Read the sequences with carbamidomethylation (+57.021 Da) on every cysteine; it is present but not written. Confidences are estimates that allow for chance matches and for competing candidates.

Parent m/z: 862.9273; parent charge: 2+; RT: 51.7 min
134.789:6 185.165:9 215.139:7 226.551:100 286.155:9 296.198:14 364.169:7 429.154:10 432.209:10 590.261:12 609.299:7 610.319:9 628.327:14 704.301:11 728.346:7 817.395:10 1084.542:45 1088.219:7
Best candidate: LVGPNCPGIINPEGCK (very likely)
Molecular formula: C73H121N21O23S2
Share of listed intensity explained: 38%
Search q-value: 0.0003
Stretches of unproven order: L1-G3, P4-C6, P7-I9, P12-E13, G14-K16
Explained peaks: 364.17 [y3], 590.26 [y5], 704.30 [y6], 817.40 [y7], 1084.54 [y10], 728.35 [y13++], 185.17 [a2], 429.15 [internal-GPNC]

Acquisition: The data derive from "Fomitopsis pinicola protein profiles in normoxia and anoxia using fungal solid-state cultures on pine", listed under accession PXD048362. Origin (species): Fomitopsis pinicola. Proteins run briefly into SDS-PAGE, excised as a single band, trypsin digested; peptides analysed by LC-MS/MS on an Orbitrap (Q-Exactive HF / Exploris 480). Digest: trypsin. The mass spectrometer used for acquisition was Orbitrap Exploris 480.